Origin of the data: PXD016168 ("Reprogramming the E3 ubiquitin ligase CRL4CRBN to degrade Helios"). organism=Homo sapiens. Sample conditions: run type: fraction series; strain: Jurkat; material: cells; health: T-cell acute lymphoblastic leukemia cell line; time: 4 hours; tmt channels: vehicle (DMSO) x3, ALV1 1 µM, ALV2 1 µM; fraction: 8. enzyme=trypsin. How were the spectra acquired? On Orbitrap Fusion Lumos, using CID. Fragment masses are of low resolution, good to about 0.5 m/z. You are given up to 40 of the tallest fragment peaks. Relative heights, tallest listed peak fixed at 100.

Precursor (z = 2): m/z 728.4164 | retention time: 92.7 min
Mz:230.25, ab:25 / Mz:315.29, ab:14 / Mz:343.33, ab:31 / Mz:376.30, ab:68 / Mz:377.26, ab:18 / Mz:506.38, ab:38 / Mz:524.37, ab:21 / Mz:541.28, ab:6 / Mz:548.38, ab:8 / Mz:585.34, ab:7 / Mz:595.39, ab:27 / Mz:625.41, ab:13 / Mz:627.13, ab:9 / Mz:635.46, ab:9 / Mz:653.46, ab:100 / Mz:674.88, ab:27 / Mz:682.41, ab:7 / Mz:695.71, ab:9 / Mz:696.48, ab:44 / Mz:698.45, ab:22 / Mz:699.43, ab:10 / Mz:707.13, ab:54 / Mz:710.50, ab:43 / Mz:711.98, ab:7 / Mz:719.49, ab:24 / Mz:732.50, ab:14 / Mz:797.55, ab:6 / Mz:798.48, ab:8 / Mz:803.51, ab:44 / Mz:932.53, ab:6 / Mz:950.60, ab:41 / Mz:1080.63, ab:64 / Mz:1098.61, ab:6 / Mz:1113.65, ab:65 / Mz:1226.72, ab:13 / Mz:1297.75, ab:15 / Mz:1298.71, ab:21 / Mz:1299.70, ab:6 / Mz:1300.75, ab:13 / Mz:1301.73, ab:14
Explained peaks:
  653.46 b3
  376.30 y1
  1113.65 y8
  1080.63 b8
  803.51 y6
  950.60 y7
  506.38 b2
  343.33 b1
  719.49 precursor-H2O^2
  377.26 y1+i
  315.29 a1
  732.50 y5
  625.41 a3
  635.46 y4 or b3-H2O
  548.38 y3
  932.53 y7-H2O
Putative peptide: [TMT6plex]-IYFAPSGDK[TMT6plex]
Confidence in the match: almost certain, 99%
Chemical formula: C63[13C]8H108N12[15N]2O18
Mass error: +0.5 ppm
Explained intensity: 57%
Bond coverage: 6 of 8
Protein: Protein disulfide-isomerase A4 (PDIA4, P13667)
Protein's organism: Homo sapiens
Cleavage: one end was not made by the enzyme
Order taken from the database: P5-S6, G7-D8